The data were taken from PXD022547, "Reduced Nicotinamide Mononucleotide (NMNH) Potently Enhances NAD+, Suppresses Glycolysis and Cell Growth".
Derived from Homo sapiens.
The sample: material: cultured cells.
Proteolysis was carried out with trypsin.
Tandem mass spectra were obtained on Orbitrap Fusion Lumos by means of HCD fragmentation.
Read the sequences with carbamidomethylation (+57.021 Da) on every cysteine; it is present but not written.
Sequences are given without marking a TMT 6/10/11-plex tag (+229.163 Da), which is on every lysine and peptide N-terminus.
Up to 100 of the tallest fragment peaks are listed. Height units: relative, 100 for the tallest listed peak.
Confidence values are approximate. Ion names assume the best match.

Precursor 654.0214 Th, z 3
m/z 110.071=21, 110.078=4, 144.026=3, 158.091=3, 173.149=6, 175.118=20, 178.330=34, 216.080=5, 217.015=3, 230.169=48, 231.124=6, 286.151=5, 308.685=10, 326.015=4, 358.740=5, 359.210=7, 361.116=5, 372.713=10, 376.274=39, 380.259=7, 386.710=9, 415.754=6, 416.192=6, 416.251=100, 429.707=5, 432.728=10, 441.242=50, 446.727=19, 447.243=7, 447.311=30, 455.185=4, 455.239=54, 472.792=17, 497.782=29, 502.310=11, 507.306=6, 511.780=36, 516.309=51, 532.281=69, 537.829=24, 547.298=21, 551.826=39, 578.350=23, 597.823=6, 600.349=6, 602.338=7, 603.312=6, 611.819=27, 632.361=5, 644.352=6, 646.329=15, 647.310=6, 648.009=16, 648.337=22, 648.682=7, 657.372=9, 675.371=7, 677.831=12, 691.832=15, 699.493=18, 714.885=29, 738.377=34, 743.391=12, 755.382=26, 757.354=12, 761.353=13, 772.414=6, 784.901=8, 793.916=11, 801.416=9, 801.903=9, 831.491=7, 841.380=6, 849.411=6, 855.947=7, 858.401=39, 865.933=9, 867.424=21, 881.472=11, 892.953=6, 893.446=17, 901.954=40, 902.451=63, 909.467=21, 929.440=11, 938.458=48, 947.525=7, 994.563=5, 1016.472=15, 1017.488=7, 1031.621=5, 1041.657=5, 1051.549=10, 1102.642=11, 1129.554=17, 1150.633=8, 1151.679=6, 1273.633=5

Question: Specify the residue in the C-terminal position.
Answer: Arginine, symbol R.

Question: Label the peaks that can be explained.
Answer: b3++ (416.251), y5 (532.281), b5++ (516.309), cleaved tag (230.169), b6++ (551.826), y8 (858.401), b9++ (714.885), p-NH3+++ (648.337), y1 (175.118), b4++ (472.792), y11 (1129.554), p-H2O+++ (648.009), y10 (1016.472), y7 (761.353), b10++ (743.391), b11++ (793.916), y9 (929.440), b6 (1102.642), y13++ (801.416), b8++ (657.372), b1 (359.210), b3 (831.491), b5-H2O++ (507.306), y6 (647.310), y8-NH3 (841.380), b7++ (600.349), y8++ (429.707), b5 (1031.621), y2-NH3 (286.151), b2++ (358.740), y1-NH3 (158.091)

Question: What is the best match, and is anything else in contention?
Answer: EKDISAPNDGTAQR - firm
Another precursor seems to contribute: EREQHIAECMAK, 3+, precursor 654.01. Ions: y1 (376.274), y2 (447.311), y3 (578.350), b3 (644.352), y4 (738.377), b4 (772.414), y5 (867.424), b5 (909.467), y6 (938.458), y7 (1051.549)